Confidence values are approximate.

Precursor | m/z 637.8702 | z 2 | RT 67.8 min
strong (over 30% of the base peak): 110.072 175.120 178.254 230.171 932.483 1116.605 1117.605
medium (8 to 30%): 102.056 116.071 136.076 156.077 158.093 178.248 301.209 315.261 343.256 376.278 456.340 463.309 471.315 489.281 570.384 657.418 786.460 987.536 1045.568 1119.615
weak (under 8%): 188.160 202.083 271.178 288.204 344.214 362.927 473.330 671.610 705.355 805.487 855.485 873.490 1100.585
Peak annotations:
y_1 +R 175.120
y_2 +I 288.204
y_4 +SN 489.281
y_6 +SE 705.355
y_8 +IN 932.483
b_1 +(tmt)-I 343.256
b_2 +I 456.340
b_3 +N 570.384
b_4 +S 657.418
b_5 +E 786.460
b_6 +S 873.490
b_7 +N 987.536
y_1-NH3 158.093
y_2-NH3 271.178
b_6-H2O 855.485
a_1 315.261
immonium E 102.056
intact tag 230.171
Call: (tmt)-IINSESNIR
Match probability: 0.99
Other contenders: none
Mods: a TMT 6/10/11-plex tag on the N-terminus
Theoretical neutral mass: 1273.7193 Da
Matched intensity: 50%
Backbone bonds with an ion: 8 of 8
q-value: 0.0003
Protein: Efflux transporter, RND family, MFP subunit (Dhaf_1550, B8FP75)
Taxon: Desulfitobacterium hafniense
Observed mass: 1273.726 Da

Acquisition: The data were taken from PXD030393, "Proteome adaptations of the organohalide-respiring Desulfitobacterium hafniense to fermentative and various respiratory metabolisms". Taxon: Desulfitobacterium hafniense DCB-2. Recorded for this sample: strain: DCB-2; material: cells; extract: OFF-Gel peptide fraction; fraction: 05. Digested with trypsin. Instrument: Orbitrap Fusion Lumos; fragmentation: HCD.